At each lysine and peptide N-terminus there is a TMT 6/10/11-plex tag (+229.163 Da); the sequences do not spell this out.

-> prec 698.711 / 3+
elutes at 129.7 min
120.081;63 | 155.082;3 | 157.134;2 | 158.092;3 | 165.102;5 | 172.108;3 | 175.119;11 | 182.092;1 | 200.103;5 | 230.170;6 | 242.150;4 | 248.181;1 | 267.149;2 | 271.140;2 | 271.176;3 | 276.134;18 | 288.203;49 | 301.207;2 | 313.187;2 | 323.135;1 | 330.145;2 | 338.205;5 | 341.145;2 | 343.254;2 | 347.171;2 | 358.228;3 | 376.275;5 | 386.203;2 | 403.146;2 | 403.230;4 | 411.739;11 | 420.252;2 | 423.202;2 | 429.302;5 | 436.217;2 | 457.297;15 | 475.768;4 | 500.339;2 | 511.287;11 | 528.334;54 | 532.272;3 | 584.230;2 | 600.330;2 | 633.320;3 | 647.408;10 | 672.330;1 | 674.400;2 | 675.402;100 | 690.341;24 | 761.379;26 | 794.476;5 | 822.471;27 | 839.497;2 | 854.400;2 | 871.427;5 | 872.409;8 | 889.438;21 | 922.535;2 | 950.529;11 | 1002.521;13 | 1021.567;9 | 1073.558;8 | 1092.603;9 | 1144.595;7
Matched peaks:
175.12: y1+
288.20: y2+
403.23: y3+
532.27: y4+
633.32: y5+
690.34: y6+
761.38: y7+
889.44: y8+
1002.52: y9+
1073.56: y10+
1144.60: y11+
301.21: b1+
358.23: b2+
457.30: b3+
528.33: b4+
675.40: b5+
822.47: b6+
950.53: b7+
1021.57: b8+
1092.60: b9+
158.09: y1-NH3+
271.18: y2-NH3+
386.20: y3-NH3+
672.33: y6-H2O+
871.43: y8-H2O+
872.41: y8-NH3+
436.22: y8-H2O++
429.30: a3+
500.34: a4+
647.41: a5+
794.48: a6+
922.54: a7+
172.11: int(QA-CO)
200.10: int(QA)
242.15: int(IQ)
271.14: int(QAA)
276.13: int(FQ)
313.19: int(AIQ)
347.17: int(FQA)
403.15: int(GTED)
423.20: int(FFQ)
120.08: imm(F)
230.17: intact tag
Candidate: AGVAFFQAAIQAGTEDLR - 99%
PTMs: only the fixed ones
Monoisotopic mass: 2093.1108 Da
Share of listed intensity explained: 89%
Bonds covered: 17 of 17
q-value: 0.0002
Protein match: Partner of Inscuteable (pins, Q9NH88)
Taxon: Drosophila melanogaster
Neutral mass: 2093.111 Da
Residues the ladder does not order: none

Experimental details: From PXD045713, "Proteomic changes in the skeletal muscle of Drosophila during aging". The sample was prepared from Drosophila melanogaster. Sample conditions: run type: fraction series; strain: w1118; material: thorax (skeletal muscle), male; mixed conditions: age 1 week and 8 weeks; fraction: 14. Protease for the digest: trypsin. Run on Orbitrap Fusion, fragmented with HCD.